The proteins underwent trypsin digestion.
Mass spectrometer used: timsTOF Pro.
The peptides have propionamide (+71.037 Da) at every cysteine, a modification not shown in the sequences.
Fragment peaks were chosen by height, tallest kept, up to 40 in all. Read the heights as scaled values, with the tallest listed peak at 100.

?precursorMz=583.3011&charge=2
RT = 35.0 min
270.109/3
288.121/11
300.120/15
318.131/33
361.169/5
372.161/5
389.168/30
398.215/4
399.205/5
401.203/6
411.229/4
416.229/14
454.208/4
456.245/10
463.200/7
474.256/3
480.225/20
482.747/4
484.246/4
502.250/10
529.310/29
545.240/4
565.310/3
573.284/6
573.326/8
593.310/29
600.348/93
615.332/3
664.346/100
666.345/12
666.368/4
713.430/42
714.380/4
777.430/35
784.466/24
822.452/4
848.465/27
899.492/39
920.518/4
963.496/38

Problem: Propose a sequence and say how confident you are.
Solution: TTDAIALAM(ox)SR, firm, 99%

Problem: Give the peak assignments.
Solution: 270.109 int. TDA-18, 288.121 int. TDA, 300.120 b3-18, 318.131 b3, 389.168 b4, 401.203 int. TDAI, 416.229 y8-17^2, 463.200 y4-17, 474.256 a5, 480.225 y4, 484.246 b5-18, 502.250 b5, 529.310 y5-64, 573.284 b6, 593.310 y5, 600.348 y6-64, 664.346 y6, 713.430 y7-64, 777.430 y7, 784.466 y8-64, 848.465 y8, 899.492 y9-64, 963.496 y9

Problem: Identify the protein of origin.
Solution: Proteasome subunit beta type-9 (PSMB9, P28065), residues 175 to 185.